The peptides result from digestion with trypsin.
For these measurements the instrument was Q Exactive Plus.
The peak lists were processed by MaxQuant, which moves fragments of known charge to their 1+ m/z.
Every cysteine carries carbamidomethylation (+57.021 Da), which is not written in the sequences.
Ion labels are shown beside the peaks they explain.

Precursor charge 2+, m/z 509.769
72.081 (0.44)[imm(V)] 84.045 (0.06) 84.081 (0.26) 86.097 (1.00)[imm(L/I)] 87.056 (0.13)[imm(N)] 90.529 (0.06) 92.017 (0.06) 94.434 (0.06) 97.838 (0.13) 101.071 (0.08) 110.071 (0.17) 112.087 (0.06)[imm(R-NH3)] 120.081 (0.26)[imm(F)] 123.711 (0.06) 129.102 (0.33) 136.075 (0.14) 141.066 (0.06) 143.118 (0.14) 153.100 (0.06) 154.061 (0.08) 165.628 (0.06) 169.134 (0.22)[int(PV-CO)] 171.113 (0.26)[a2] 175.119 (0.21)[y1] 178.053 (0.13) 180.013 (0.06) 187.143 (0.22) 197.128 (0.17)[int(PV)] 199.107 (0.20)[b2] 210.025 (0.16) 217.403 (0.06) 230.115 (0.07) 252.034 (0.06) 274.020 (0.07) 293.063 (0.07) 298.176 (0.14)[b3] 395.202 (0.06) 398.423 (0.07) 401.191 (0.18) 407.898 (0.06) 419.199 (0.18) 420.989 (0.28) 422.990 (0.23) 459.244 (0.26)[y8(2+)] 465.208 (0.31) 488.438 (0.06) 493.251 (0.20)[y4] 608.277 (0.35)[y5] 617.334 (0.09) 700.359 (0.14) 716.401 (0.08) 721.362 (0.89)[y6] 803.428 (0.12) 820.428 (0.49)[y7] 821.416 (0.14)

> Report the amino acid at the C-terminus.
R, that is, arginine.

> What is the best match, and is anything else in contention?
TPVLDNFGR, almost certain, 99%

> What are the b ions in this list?
b2 and b3.

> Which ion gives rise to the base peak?
The ion imm(L/I) accounts for m/z 86.097: the immonium ion of leucine or isoleucine.